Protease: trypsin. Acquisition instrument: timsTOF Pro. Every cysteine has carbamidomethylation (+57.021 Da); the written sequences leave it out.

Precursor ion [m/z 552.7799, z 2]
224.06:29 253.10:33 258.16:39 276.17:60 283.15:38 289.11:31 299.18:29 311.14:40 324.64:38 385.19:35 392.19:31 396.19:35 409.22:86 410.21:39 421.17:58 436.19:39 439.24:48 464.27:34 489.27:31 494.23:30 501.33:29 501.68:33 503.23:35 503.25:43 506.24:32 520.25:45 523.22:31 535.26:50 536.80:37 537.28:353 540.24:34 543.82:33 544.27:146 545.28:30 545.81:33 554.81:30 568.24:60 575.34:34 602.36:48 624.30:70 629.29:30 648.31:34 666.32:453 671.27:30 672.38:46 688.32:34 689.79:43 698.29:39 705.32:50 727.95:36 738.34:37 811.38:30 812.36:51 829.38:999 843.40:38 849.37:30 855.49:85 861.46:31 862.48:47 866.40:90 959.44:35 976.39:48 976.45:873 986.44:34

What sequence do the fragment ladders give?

Taking the precursor at m/z 552.7799 with its charge of 2+, we get a neutral mass of 1103.545 Da.

Take water plus a proton (19.018) as the start and read the y series from the C-terminus:
y? 409.22: +390.20 = a gap that this step does not resolve
y? 537.28: +128.06 = Q
y? 666.32: +129.04 = E
y? 829.38: +163.06 = Y
y? 976.45: +147.07 = F
Remainder from the last y ion to MH+: 128.10 = K

For the b series, read from the N-terminus and start from a proton (1.007):
b2 276.17: +275.16 = a gap, perhaps F + K
b3 439.24: +163.07 = Y
b? 843.40: +404.16 = a gap that this step does not resolve
Delta mass, final b ion to full peptide (MH+ minus water): 243.14 = a gap, perhaps R + S

From b 843.40, y 409.22 and the neutral mass: 147.06 = F

The steps fix KFYEQF[243.14 Da], where a mass stands for residues that they leave open.

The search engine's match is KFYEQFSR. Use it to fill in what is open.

SR accounts for the 243.14 gap (calc. 243.133).
Calculated mass 1103.540 Da; observed 1103.545 Da.

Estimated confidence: 99%
Fragment ions: 258.16 [b2-18], 276.17 [b2], 392.19 [y3-17], 409.22 [y3], 421.17 [YEQ internal], 439.24 [b3], 520.25 [y4-17], 537.28 [y4], 544.27 [prec-17^2], 568.24 [FYEQ internal], 648.31 [y5-18], 666.32 [y5], 811.38 [y6-18], 812.36 [y6-17], 829.38 [y6], 843.40 [b6], 976.45 [y7]